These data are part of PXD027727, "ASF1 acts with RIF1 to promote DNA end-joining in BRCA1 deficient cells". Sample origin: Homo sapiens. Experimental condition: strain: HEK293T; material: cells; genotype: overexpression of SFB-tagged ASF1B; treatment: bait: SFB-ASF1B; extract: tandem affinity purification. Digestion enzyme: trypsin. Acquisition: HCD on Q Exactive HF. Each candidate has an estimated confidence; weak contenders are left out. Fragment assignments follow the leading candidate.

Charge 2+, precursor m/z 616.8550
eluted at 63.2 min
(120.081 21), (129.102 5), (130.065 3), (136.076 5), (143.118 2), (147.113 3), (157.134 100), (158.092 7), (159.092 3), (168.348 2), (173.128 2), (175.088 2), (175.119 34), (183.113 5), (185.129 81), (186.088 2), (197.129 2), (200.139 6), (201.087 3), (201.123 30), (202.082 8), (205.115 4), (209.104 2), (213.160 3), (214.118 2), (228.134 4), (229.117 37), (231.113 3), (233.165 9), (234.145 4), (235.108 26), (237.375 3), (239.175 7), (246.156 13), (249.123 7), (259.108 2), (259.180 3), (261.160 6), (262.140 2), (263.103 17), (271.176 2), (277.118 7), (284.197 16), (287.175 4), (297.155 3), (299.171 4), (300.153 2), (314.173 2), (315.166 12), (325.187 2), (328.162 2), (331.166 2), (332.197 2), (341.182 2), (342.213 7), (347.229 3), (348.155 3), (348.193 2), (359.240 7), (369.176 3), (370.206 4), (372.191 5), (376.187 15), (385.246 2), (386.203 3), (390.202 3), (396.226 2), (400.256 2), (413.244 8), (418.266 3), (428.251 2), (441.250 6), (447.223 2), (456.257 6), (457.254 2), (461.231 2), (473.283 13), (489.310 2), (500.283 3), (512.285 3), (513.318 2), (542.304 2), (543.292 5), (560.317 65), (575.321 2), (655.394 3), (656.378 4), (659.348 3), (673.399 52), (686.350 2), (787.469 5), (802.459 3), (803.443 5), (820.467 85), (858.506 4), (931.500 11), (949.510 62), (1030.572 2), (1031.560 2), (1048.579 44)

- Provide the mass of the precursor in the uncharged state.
  M = (m/z − 1.00728) × 2 = 1231.695 Da.

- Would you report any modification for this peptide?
  The answer is no.

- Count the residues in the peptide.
  Residue count: 11.

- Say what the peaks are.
  175.119 is y1, 246.156 is y2, 359.240 is y3, 473.283 is y4, 820.467 is y7, 949.510 is y8, 1048.579 is y9, 185.129 is b2, 284.197 is b3, 413.244 is b4, 158.092 is y1-NH3, 342.213 is y3-NH3, 456.257 is y4-NH3, 543.292 is y5-NH3, 656.378 is y6-NH3, 802.459 is y7-H2O, 803.443 is y7-NH3, 931.500 is y8-H2O, 1030.572 is y9-H2O, 1031.560 is y9-NH3, 157.134 is a2, 385.246 is a4, 173.128 is int. LS-CO, 183.113 is int. LS-H2O, 200.139 is int. NL-CO, 201.123 is int. LS, 202.082 is int. SN, 213.160 is int. IV, 228.134 is int. NL, 229.117 is int. VE, 233.165 is int. FL-CO, 249.123 is int. EF-CO, 259.108 is int. EF-H2O, 261.160 is int. FL, 277.118 is int. EF, 297.155 is int. LSN-H2O, 299.171 is int. NLA, 315.166 is int. LSN, 348.193 is int. FLS, 372.191 is int. EFL-H2O, 386.203 is int. SNLA, 390.202 is int. EFL, 428.251 is int. LSNL, 120.081 is F immonium

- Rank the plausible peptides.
  AIVEFLSNLAR
Probability correct: 0.99
Likely co-fragmented peptide: DFLAGGIAAAISK, 2+, precursor 617.35. Ions: 147.113 is y1, 234.145 is y2, 263.103 is b2, 347.229 is y3, 376.187 is b3, 418.266 is y4, 447.223 is b4, 787.469 is y9, 858.506 is y10